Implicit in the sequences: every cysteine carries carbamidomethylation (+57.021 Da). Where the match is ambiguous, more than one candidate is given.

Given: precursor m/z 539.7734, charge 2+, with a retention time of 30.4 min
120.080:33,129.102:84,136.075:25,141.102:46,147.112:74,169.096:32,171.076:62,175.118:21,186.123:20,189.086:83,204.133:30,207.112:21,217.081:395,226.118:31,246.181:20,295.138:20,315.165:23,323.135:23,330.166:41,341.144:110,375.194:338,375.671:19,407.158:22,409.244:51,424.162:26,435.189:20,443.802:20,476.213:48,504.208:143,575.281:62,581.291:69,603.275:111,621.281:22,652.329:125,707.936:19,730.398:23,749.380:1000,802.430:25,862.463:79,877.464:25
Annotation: 147.112 y1, 246.181 y2, 409.244 y3, 581.291 y5, 652.329 y6, 749.380 y7, 375.194 y7^2+, 862.463 y8, 217.081 b2, 330.166 b3, 129.102 y1-H2O, 189.086 a2, 141.102 internal PA-CO, 169.096 internal PA, 226.118 internal PAG, 341.144 internal PAGD, 407.158 internal AGDY, 435.189 internal GDYV, 504.208 internal PAGDY, 603.275 internal PAGDYV, 136.075 immonium Y
Hits:
1) TDIPAGDYVK (99%)
Mods: none
Elemental formula: C48H75N11O17
Intensity explained: 84%
Bond coverage: 7 of 9
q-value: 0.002
Organism: Flavobacterium johnsoniae
Observed mass: 1077.532 Da
Cleavage: one end was not made by the enzyme

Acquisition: Taxonomy: Flavobacterium johnsoniae UW101. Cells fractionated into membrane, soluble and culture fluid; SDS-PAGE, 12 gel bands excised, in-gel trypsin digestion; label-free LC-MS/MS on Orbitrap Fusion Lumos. Experimental condition: strain: UW101; extract: SDS-PAGE gel bands, trypsin digest. Enzyme used for proteolysis: trypsin. The spectra were recorded on Orbitrap Fusion Lumos.